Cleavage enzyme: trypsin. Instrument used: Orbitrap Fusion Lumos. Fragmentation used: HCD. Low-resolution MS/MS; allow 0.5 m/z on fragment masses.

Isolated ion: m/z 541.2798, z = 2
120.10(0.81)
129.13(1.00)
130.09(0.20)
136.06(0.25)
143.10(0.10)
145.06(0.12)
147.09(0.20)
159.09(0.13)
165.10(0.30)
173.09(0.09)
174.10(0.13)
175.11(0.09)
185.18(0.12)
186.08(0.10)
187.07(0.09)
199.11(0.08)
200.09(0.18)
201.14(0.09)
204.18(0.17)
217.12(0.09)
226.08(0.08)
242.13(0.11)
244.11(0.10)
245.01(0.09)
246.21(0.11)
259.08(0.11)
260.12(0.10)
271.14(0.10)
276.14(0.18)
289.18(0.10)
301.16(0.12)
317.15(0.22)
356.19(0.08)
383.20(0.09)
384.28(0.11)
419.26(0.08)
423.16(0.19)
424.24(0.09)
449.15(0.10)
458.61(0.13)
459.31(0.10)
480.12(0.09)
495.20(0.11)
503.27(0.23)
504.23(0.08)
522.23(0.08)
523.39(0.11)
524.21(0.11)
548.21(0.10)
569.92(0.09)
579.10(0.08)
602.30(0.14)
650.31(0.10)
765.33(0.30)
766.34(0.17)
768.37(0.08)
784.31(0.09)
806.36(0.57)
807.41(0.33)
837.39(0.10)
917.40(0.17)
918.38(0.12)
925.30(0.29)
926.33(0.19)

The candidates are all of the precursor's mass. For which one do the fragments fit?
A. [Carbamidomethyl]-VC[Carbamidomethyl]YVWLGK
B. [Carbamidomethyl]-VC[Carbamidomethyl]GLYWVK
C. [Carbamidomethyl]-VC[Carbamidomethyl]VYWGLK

It's A: [Carbamidomethyl]-VC[Carbamidomethyl]YVWLGK. Count of matched b and y ions: 10 for A, 7 for B and 8 for C.

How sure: high
Marked peaks:
147.09: y1
204.18: y2
503.27: y4
602.30: y5
383.20: y6 2+
925.30: y7
480.12: b3
917.40: b7-H2O
129.13: a1
289.18: a2
317.15: y3 or b2
765.33: b5 or y6
136.06: immonium Y
159.09: immonium W
504.23: y4 M+1
918.38: b7-H2O M+1
926.33: y7 M+1